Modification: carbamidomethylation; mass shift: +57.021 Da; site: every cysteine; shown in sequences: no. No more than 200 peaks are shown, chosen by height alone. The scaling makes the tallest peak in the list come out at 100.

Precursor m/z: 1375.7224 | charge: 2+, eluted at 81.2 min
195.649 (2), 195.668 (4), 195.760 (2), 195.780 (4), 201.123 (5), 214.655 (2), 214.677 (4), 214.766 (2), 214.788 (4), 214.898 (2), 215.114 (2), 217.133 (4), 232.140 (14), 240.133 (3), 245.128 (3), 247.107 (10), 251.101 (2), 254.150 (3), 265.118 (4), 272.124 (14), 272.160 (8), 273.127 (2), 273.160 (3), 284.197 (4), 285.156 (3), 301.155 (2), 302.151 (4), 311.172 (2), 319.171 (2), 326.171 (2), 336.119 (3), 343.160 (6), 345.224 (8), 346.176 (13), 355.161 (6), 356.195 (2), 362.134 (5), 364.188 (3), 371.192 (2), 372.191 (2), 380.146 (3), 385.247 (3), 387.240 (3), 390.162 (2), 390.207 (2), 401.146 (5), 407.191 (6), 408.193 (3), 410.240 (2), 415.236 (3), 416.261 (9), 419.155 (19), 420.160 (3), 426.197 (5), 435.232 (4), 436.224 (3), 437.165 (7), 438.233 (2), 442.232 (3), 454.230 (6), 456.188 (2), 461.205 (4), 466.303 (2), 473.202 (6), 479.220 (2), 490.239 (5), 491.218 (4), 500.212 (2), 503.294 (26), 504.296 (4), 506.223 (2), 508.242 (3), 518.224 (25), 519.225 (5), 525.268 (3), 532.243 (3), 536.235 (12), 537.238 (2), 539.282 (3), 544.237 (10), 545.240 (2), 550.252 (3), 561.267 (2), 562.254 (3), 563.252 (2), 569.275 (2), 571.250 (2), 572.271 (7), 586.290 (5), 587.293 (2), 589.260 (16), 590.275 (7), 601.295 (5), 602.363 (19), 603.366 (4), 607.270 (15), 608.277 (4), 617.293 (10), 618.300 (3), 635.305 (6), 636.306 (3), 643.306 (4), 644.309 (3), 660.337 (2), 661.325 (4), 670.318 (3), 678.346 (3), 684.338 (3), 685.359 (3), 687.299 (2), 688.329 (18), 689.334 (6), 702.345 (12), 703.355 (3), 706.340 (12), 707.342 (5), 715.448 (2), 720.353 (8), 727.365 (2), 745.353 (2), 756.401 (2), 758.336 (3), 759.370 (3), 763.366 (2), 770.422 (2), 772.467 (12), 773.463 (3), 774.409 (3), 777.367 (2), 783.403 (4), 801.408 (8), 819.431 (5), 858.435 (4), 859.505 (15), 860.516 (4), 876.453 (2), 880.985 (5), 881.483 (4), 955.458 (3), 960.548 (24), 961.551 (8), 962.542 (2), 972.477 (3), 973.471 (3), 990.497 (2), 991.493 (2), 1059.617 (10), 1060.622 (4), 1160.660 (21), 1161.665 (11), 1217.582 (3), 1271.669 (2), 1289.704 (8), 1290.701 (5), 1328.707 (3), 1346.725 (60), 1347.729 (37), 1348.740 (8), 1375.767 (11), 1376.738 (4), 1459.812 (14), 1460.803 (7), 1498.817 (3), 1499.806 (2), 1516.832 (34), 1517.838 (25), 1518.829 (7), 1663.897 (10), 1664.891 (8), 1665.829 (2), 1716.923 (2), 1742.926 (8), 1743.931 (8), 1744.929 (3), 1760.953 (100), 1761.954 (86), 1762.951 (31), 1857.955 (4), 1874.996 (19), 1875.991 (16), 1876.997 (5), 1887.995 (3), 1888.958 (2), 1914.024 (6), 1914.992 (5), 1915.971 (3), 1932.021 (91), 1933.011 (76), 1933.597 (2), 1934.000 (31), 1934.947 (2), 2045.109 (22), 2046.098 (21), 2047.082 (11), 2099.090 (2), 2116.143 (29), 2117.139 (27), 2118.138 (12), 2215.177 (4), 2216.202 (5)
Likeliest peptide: VGDYTVAIGNPFGLGETVTSGIVSALGR
Certainty: confident
Modifications: none
Calculated monoisotopic mass: 2749.4287 Da
Explained intensity: 77%
Backbone bonds with an ion: 23 of 27
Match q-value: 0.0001
Source protein: Periplasmic serine endoprotease DegP (degP, P0C0V1)
Location: 186-213
Taxon: Escherichia coli
Precursor neutral mass: 2749.430 Da
Order not shown by the fragments: V1-D3, Y4-T5, G27-R28
Identified fragments:
| m/z | ion |
|---|---|
| 232.140 | y2 |
| 345.224 | y3 |
| 416.261 | y4 |
| 503.294 | y5 |
| 602.363 | y6 |
| 715.448 | y7 |
| 772.467 | y8 |
| 859.505 | y9 |
| 960.548 | y10 |
| 1059.617 | y11 |
| 1160.660 | y12 |
| 1289.704 | y13 |
| 1346.725 | y14 |
| 1459.812 | y15 |
| 1516.832 | y16 |
| 1663.897 | y17 |
| 1760.953 | y18 |
| 880.985 | y18++ |
| 1874.996 | y19 |
| 1932.021 | y20 |
| 2045.109 | y21 |
| 2116.143 | y22 |
| 272.124 | b3 |
| 536.235 | b5 |
| 635.305 | b6 |
| 706.340 | b7 |
| 819.431 | b8 |
| 876.453 | b9 |
| 990.497 | b10 |
| 215.114 | y2-NH3 |
| 1328.707 | y14-H2O |
| 1498.817 | y16-H2O |
| 1742.926 | y18-H2O |
| 1857.955 | y19-NH3 |
| 1914.024 | y20-H2O |
| 1914.992 | y20-NH3 |
| 518.224 | b5-H2O |
| 617.293 | b6-H2O |
| 688.329 | b7-H2O |
| 801.408 | b8-H2O |
| 858.435 | b9-H2O |
| 972.477 | b10-H2O |
| 973.471 | b10-NH3 |
| 1217.582 | b12-NH3 |
| 508.242 | a5 |
| 678.346 | a7 |
| 201.123 | TV internal |
| 217.133 | PF-CO internal |
| 245.128 | PF internal |
| 247.107 | YT-H2O internal |
| 254.150 | TVA-H2O internal |
| 265.118 | YT internal |
| 272.160 | TVA internal |
| 284.197 | VAI internal |
| 285.156 | IGN internal |
| 302.151 | PFG internal |
| 336.119 | GDY internal |
| 346.176 | YTV-H2O internal |
| 356.195 | AIGN internal |
| 362.134 | DYT-H2O internal |
| 364.188 | YTV internal |
| 380.146 | DYT internal |
| 385.247 | TVAI internal |
| 415.236 | PFGL internal |
| 437.165 | GDYT internal |
| 601.295 | PFGLGE internal |
| 273.127 | b3 isotope |
| 504.296 | y5 isotope |
| 519.225 | b5-H2O isotope |
| 537.238 | b5 isotope |
| 603.366 | y6 isotope |
| 618.300 | b6-H2O isotope |
| 636.306 | b6 isotope |
| 689.334 | b7-H2O isotope |
| 707.342 | b7 isotope |
| 881.483 | y18++ isotope |
| 961.551 | y10 isotope |
| 991.493 | b10 isotope |
| 1060.622 | y11 isotope |
| 1161.665 | y12 isotope |
| 1290.701 | y13 isotope |
| 1347.729 | y14 isotope |
| 1348.740 | y14 2nd isotope |
| 1460.803 | y15 isotope |
| 1517.838 | y16 isotope |
| 1518.829 | y16 2nd isotope |
| 1664.891 | y17 isotope |
| 1743.931 | y18-H2O isotope |
| 1744.929 | y18-H2O 2nd isotope |
| 1761.954 | y18 isotope |
| 1762.951 | y18 2nd isotope |
| 1875.991 | y19 isotope |
| 1876.997 | y19 2nd isotope |
| 1933.011 | y20 isotope |
| 1934.000 | y20 2nd isotope |
| 2046.098 | y21 isotope |
| 2117.139 | y22 isotope |
| 2118.138 | y22 2nd isotope |

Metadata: The sample analysed here came from Escherichia coli. Digestion was done with trypsin. The mass spectrometer used was Q Exactive, with HCD as the fragmentation method.